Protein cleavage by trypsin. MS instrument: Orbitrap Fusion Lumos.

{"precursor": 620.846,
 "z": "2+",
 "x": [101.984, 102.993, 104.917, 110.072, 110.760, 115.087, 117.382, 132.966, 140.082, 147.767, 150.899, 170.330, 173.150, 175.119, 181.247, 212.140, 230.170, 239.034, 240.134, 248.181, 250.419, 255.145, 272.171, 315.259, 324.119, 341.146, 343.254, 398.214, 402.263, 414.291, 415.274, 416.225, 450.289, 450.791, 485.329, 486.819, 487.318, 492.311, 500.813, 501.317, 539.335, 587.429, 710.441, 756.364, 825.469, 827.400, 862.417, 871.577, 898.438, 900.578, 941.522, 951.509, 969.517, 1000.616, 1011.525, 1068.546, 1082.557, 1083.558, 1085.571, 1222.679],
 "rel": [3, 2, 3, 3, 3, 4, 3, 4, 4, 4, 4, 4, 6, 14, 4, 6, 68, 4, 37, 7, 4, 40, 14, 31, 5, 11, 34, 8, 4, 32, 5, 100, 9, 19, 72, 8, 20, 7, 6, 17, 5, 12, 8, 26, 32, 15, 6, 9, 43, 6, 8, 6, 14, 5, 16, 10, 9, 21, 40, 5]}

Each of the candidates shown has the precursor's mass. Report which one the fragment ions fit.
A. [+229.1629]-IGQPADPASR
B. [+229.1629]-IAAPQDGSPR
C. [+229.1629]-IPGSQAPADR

B, peptide [+229.1629]-IAAPQDGSPR.

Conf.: very strong, 99%
Marked peaks: {"175.12": "y1", "230.17": "cleaved tag", "240.13": "internal-AAP", "255.15": "y2-NH3", "272.17": "y2", "315.26": "a1", "341.15": "internal-PQD", "343.25": "b1", "398.21": "y4-H2O", "414.29": "b2", "416.23": "y4", "485.33": "b3", "710.44": "b5", "756.36": "y7", "825.47": "b6", "827.40": "y8", "898.44": "y9", "941.52": "a8", "951.51": "b8-H2O", "969.52": "b8"}